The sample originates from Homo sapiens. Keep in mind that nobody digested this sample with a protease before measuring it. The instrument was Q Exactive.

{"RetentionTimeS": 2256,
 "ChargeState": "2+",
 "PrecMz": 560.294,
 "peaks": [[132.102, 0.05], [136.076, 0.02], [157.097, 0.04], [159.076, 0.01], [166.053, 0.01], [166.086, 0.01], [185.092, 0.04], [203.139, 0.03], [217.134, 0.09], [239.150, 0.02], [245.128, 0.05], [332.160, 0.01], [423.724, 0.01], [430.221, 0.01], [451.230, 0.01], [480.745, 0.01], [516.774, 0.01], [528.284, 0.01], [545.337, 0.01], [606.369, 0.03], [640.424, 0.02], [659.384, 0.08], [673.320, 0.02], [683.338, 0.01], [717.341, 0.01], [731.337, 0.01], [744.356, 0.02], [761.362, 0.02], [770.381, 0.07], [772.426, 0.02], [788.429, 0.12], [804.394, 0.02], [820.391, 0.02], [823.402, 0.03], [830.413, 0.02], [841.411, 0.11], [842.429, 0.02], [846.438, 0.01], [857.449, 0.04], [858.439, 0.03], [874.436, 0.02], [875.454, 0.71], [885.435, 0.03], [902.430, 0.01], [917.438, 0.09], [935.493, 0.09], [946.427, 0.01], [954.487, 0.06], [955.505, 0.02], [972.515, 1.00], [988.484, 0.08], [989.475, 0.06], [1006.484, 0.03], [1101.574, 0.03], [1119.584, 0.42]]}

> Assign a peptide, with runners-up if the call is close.
FPSENRVSAL
Chance of being right: 0.99

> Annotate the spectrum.
132.10 is y1+, 159.08 is int SA, 203.14 is y2+, 217.13 is a2+, 245.13 is b2+, 332.16 is b3+, 545.34 is y5+, 659.38 is y6+, 731.34 is b6+, 788.43 is y7+, 830.41 is b7+, 857.45 is y8-H2O+, 858.44 is y8-NH3+, 875.45 is y8+, 917.44 is b8+, 954.49 is y9-H2O+, 972.52 is y9+, 988.48 is b9+, 1119.58 is prec+
Further peaks fit a co-eluting peptide: SPYERQLNL, 2+, precursor 560.29. Ions: 185.09 is b2+, 761.36 is b6+, 772.43 is y6+, 874.44 is b7+, 935.49 is y7+